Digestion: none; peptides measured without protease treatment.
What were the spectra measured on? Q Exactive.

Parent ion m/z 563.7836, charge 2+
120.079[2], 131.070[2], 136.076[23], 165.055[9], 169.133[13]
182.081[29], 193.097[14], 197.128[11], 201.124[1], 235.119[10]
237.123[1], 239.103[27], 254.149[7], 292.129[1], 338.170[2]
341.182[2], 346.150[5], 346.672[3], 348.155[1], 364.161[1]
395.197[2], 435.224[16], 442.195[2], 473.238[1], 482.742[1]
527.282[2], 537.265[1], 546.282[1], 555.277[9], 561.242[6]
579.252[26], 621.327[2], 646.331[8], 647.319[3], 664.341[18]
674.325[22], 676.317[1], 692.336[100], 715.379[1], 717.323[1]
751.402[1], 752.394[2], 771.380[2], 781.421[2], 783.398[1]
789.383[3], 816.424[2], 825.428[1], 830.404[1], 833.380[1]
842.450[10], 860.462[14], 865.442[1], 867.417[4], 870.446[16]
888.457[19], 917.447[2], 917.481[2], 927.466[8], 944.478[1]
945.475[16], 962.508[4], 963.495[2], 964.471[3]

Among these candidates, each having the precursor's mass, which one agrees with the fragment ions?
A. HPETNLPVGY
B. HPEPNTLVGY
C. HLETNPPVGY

Option A. Matching b and y ions: 14 for A, 11 for B and 12 for C.

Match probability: 0.99
Fragment assignments: 136.08 (imm. Y) | 169.13 (PV-CO internal) | 182.08 (y1) | 197.13 (PV internal) | 235.12 (b2) | 239.10 (y2) | 254.15 (PVG internal) | 338.17 (y3) | 346.15 (b3-H2O) | 346.67 (b6++) | 364.16 (b3) | 395.20 (b7++) | 435.22 (y4) | 442.20 (PETN internal) | 473.24 (b9++) | 555.28 (PETNL internal) | 561.24 (b5-H2O) | 579.25 (b5) | 664.34 (a6) | 674.33 (b6-H2O) | 692.34 (b6) | 771.38 (b7-H2O) | 789.38 (b7) | 860.46 (a8) | 870.45 (b8-H2O) | 888.46 (b8) | 917.48 (a9) | 927.47 (b9-H2O) | 945.48 (b9)